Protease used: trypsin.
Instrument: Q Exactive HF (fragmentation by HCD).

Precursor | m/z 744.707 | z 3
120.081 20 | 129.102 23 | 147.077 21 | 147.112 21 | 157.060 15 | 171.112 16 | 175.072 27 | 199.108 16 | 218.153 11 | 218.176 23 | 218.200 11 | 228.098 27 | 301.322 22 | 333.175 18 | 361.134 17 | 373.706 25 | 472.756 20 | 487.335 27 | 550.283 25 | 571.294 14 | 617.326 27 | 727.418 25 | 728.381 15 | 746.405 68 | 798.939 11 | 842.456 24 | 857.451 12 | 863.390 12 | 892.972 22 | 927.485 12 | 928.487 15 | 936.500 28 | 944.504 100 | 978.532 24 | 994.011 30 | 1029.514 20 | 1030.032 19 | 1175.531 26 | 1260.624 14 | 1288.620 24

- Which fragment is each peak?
  147.11 y1
550.28 y5
746.41 y7
373.71 y7++
944.50 y9
472.76 y9++
798.94 y15++
842.46 y16++
892.97 y17++
936.50 y18++
994.01 y19++
1029.51 y20++
175.07 b2
361.13 b4
863.39 b9
1175.53 b12
1288.62 b13
129.10 y1-H2O
927.49 y9-NH3
157.06 b2-H2O
228.10 b3-H2O
147.08 a2
1260.62 a13
171.11 internal PT-CO
199.11 internal PT

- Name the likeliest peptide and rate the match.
  SSADSTSARPSQIPTPVSTNTK
Est. probability: 99%

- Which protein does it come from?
  Adenomatous polyposis coli protein (Apc, Q61315), residues 2795 to 2816.

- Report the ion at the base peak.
  The peak at m/z 944.504 is assigned to y9, which represents the last 9 residues (PTPVSTNTK), charge 1+.

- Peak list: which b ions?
  b2, b4, b9, b12 and b13.

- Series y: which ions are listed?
  y1, y5, y7, y9, y15, y16, y17, y18, y19 and y20.